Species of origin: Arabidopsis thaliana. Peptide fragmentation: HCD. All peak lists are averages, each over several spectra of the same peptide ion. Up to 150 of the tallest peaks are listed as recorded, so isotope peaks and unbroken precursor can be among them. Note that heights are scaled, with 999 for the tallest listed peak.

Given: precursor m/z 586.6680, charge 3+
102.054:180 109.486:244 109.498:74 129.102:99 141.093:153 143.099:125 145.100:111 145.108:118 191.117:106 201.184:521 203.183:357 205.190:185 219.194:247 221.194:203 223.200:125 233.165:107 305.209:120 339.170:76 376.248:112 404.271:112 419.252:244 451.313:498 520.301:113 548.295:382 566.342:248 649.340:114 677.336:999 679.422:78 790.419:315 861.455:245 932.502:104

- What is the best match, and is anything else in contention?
  (+304.21)-NEEIAAFLDK(+304.21)
Confidence: 99%

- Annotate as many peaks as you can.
  b3+ at 677.336, y1+ at 451.313, b2+ at 548.295, b4+ at 790.419, y2+ at 566.342, b5+ at 861.455, b1+ at 419.252, imm(E) at 102.054, intact tag at 305.209, a3+ at 649.340, a2+ at 520.301, b6+ at 932.502, y3+ at 679.422

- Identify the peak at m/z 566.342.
  At m/z 566.342 the ion is y2+, which denotes the last 2 residues (DK), charge 1+.

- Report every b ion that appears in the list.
  b1, b2, b3, b4, b5 and b6.